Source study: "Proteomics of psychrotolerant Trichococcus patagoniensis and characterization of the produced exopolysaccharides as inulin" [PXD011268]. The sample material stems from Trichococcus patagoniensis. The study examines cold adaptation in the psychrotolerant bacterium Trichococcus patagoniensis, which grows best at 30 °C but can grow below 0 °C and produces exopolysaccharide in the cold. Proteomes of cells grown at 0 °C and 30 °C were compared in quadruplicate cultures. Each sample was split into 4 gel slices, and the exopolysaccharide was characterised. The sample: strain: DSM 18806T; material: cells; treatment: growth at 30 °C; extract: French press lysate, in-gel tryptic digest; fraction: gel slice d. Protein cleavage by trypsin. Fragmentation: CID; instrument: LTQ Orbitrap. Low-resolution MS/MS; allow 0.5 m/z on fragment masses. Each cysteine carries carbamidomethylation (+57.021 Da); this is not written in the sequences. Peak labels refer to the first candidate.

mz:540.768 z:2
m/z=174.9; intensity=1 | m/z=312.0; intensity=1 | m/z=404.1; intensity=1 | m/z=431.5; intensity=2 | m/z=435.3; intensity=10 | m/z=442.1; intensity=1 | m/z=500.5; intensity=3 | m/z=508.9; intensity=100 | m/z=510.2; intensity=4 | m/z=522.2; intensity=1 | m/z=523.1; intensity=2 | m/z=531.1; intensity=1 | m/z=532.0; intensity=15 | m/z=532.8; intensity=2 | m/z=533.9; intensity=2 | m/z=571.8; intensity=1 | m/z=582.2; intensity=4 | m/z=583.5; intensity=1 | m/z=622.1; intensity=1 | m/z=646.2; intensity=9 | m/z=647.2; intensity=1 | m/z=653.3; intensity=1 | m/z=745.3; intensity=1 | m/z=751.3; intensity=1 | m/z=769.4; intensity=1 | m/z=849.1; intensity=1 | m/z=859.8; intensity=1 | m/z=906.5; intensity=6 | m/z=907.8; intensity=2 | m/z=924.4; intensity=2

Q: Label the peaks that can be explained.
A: 646.2 -> y(6), 924.4 -> y(8) +YD, 435.3 -> b(3) +RYD, 582.2 -> b(4) +M(+15.99), 532.0 -> parent-H2O 2+, 647.2 -> y(6) M+1

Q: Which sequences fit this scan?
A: RYDM(+15.99)APVGR, probability 99%

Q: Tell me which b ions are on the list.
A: b3 and b4.